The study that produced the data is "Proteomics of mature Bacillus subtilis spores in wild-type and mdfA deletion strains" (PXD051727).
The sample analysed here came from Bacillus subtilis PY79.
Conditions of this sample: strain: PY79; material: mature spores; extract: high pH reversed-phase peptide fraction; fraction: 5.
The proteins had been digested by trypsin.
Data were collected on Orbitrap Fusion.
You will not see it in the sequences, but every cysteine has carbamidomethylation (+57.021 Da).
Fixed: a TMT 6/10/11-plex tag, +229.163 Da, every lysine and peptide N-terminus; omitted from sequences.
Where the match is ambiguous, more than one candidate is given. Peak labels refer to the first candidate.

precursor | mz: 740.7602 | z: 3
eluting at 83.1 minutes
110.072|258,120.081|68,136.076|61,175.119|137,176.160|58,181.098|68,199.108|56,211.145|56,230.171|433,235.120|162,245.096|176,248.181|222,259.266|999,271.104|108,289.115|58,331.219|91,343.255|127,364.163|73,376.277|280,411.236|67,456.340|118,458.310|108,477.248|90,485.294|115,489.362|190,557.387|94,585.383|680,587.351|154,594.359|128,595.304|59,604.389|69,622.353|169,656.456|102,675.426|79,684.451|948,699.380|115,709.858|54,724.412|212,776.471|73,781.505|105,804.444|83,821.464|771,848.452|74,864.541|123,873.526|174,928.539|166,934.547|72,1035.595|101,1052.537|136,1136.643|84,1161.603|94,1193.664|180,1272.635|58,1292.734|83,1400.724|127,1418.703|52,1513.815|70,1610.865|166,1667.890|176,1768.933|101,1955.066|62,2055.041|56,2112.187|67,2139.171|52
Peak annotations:
y1 +R	175.12
y4 +IIG	458.31
y5 +E	587.35
y6 +H	724.41
y7 +P	821.46
y7^2	411.24
y8 +I	934.55
y9 +T	1035.60
y10 +T	1136.64
y11 +G	1193.66
y12 +V	1292.73
b1 +L	343.26
b2 +I	456.34
b3 +E	585.38
b4 +V	684.45
b5 +P	781.51
b6 +M[+15.9949]	928.54
y7-NH3	804.44
b6-CH4SO	864.54
a3	557.39
a4	656.46
int(IP)	211.15
int(PH)	235.12
int(PM[+15.9949])	245.10
int(PHE)	364.16
int(IPHE)	477.25
Imm-H	110.07
tag ion	230.17
Plausible peptides: {"LIEVPM[+15.9949]VGTTIPHEIIGR": "99%"}
Modifications: oxidation on M6
Formula: C97[13C]4H171N24[15N]O28S
Calculated monoisotopic mass: 2219.2551 Da
Precursor error: +1.7 ppm
Matched intensity: 56%
Bond coverage: 15 of 17
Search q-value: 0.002
Protein match: Small ribosomal subunit protein uS5 (rpsE, P21467)
Position in protein: 71-88
Protein's organism: Bacillus subtilis
Peptide ends: one end was not made by the enzyme